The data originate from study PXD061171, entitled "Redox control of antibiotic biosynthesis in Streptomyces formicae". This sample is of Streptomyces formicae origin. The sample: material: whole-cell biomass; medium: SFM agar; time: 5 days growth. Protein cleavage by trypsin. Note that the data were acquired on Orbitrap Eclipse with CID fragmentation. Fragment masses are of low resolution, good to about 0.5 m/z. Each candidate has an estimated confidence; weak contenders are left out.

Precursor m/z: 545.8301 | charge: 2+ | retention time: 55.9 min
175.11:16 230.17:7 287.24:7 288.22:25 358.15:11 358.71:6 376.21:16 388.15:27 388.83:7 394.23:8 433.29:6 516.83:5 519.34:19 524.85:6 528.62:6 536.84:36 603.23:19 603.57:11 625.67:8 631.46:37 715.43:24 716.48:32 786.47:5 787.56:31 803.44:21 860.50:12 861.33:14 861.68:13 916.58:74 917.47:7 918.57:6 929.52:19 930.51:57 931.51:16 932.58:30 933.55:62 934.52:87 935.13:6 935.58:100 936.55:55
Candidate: [+304.2071]-AGGILAER [0.95]
Modified residues: a TMTpro tag on the N-terminus | Molecular formula: C41[13C]7H84N12[15N]2O14 | Calculated mass: 1089.6467 Da | Precursor error: -1.0 ppm | Share of listed intensity explained: 27% | Taxon: Streptomyces formicae | Measured neutral mass: 1089.646 Da
Assignments:
175.11  y1 +R
715.43  y7
376.21  b1 +[+304.2071]-A
433.29  b2 +G
716.48  b5 +GIL
787.56  b6 +A
916.58  b7 +E
287.24  y2-NH3
358.15  y3-NH3 or y7²⁺
536.84  parent-H2O²⁺
917.47  b7 13C